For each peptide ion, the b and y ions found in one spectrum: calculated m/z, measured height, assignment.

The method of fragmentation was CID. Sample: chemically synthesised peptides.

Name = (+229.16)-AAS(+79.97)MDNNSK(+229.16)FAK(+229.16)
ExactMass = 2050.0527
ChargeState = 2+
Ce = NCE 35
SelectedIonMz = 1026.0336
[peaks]
301.207:400 b1
372.244:400 b2
376.276:3401 y1
447.313:700 y2
539.243:600 b3
594.381:1200 y3
633.882:3601 y7 2+
670.283:100 b4
691.396:200 y8 2+
729.347:600 b9 2+
756.916:700 y9 2+
785.310:3799 b5
802.881:500 b10 2+
838.399:1400 b11 2+
840.415:500 y10 2+
899.353:3501 b6
951.639:1801 y4
1013.396:200 b7
1038.671:1500 y5
1152.714:800 y6
1266.757:10000 y7
1381.784:1000 y8
1457.686:300 b9
1512.824:2600 y9
1604.754:600 b10
1675.792:1600 b11
1679.823:300 y10

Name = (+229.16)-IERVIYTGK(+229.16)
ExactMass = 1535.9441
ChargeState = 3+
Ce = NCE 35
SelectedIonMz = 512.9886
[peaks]
267.676:513 y3 2+
314.703:7178 b3 2+
343.254:1282 b1
349.208:256 y4 2+
364.237:1538 b4 2+
376.276:2307 y1
420.779:2307 b5 2+
433.297:9229 y2
455.284:513 y6 2+
472.297:3333 b2
502.311:2051 b6 2+
533.335:5386 y7 2+
534.345:10000 y3
552.834:1282 b7 2+
581.345:1282 b8 2+
597.856:2563 y8 2+
697.408:7949 y4
810.492:2051 y5
840.550:769 b5
909.561:1794 y6

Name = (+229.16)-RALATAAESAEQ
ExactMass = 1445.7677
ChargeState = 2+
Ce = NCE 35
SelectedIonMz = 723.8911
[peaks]
276.119:100 y2
386.271:300 b1
407.261:500 b6 2+
434.188:400 y4
442.779:1000 b7 2+
457.308:200 b2
507.301:3799 b8 2+
550.817:3601 b9 2+
563.231:400 y5
570.393:600 b3
586.335:3401 b10 2+
634.268:200 y6
641.430:1500 b4
650.857:10000 b11 2+
705.305:200 y7
742.477:400 b5
806.353:100 y8
813.514:1100 b6
884.552:1600 b7
1013.594:2400 b8
1100.626:900 b9
1171.663:2000 b10
1300.706:2500 b11

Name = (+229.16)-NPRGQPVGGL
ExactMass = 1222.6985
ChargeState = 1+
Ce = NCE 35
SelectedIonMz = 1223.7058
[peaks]
344.213:900 b1
345.213:100 y4
441.266:200 b2
442.266:1200 y5
597.367:3899 b3
627.346:200 y7
654.388:3501 b4
782.447:2900 b5
783.447:1600 y8
879.500:300 b6
880.500:10000 y9
978.568:1200 b7
1035.590:1700 b8
1092.611:2900 b9

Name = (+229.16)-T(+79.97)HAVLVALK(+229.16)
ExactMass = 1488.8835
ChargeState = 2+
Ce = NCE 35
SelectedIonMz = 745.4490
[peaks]
359.678:200 b4 2+
376.276:5498 y1
411.184:4299 b1
489.360:3401 y2
501.273:500 b7 2+
540.361:1100 y8 2+
548.243:600 b2
557.815:6001 b8 2+
560.397:5200 y3
619.280:3000 b3
659.465:5200 y4
718.349:4500 b4
772.549:5698 y5
831.433:2700 b5
871.618:3601 y6
930.501:2800 b6
942.655:2900 y7
1001.538:1300 b7
1079.714:10000 y8
1114.622:2100 b8

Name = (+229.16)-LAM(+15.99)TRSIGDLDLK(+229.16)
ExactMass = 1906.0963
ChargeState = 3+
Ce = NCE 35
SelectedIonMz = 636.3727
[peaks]
376.276:1111 y1
489.360:8887 y2
595.824:7778 b9 2+
604.387:1111 y3
709.879:8887 b11 2+
717.471:10000 y4

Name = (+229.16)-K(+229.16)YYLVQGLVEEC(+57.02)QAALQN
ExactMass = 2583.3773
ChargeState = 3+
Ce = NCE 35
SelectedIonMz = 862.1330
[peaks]
261.119:200 y2
374.203:400 y3
375.749:200 b2 2+
445.241:200 y4
457.281:200 b3 2+
513.823:400 b4 2+
516.278:200 y5
563.357:700 b5 2+
587.428:100 b1
627.387:1300 b6 2+
644.336:300 y6
655.897:400 b7 2+
712.439:2100 b8 2+
750.491:200 b2
761.974:4900 b9 2+
804.367:1500 y7
826.495:1400 b10 2+
891.016:1899 b11 2+
913.555:200 b3
933.409:500 y8
971.031:600 b12 2+
1026.639:200 b4
1035.061:1000 b13 2+
1062.452:900 y9
1070.579:3301 b14 2+
1106.098:8701 b15 2+
1125.707:200 b5
1161.521:900 y10
1162.640:10000 b16 2+
1226.669:600 b17 2+
1331.626:200 y12
1459.685:100 y13

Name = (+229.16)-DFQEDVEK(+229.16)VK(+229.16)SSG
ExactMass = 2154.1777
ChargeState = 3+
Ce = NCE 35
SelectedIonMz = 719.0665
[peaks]
345.197:1100 b1
492.266:500 b2
532.347:2300 y6 2+
596.869:600 y7 2+
607.361:1000 y4
620.324:600 b3
646.403:10000 y8 2+
703.916:1500 y9 2+
706.430:700 y5
725.385:800 b8 2+
749.367:700 b4
768.438:400 y10 2+
774.919:1200 b9 2+
832.467:500 y11 2+
864.394:5200 b5
906.001:3201 y12 2+
953.548:200 b10 2+
963.462:2700 b6
1063.688:200 y6
1092.505:900 b7
1192.730:100 y7

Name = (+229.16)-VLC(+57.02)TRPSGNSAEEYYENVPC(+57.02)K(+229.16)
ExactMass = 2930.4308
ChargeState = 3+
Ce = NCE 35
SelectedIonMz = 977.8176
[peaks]
317.183:200 y3 2+
329.239:400 b1
376.276:1700 y1
430.255:300 b5 2+
442.323:400 b2
478.781:200 b6 2+
522.297:100 b7 2+
536.306:700 y2
602.353:300 b3
633.359:9800 y3
651.345:300 b10 2+
686.864:300 b11 2+
703.401:300 b4
732.428:1100 y4
751.385:1801 b12 2+
780.366:100 y10 2+
815.885:3301 y11 2+
846.471:1500 y5
859.502:400 b5
897.438:2600 b14 2+
916.422:100 y13 2+
944.933:400 y14 2+
956.555:300 b6
978.970:200 b15 2+
1043.587:3301 b7
1100.608:9902 b8
1115.026:200 y17 2+
1138.576:800 y7
1150.047:10000 b18 2+
1165.550:100 y18 2+
1198.573:300 b19 2+
1214.651:100 b9
1245.565:500 y19 2+
1278.589:200 b20 2+
1301.640:1200 y8
1372.720:200 b11
1430.682:300 y9
1501.763:200 b12
1630.806:200 b13
1793.869:200 b14

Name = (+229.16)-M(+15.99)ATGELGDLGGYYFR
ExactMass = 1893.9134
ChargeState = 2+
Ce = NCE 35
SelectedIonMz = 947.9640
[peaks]
875.441:10000 y7
1020.487:4443 b8
1047.489:1111 y9
1160.573:1111 y10
1346.638:1111 y12
1447.685:2222 y13

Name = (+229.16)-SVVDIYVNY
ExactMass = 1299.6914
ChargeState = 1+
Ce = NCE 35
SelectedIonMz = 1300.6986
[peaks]
416.271:600 b2
515.339:1100 b3
558.256:200 y4
630.366:10000 b4
743.450:6499 b5
906.513:9502 b6
1005.582:8799 b7
1119.625:4700 b8

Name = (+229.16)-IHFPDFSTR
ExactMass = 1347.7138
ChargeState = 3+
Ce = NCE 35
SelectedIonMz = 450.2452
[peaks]
240.660:800 b2 2+
314.194:2300 b3 2+
343.254:500 b1
361.677:10000 y6 2+
363.199:500 y3
420.234:1400 b5 2+
435.211:2900 y7 2+
480.313:6602 b2
493.768:200 b6 2+
510.267:1801 y4
625.294:1300 y5
627.382:4299 b3
722.347:4700 y6
724.434:200 b4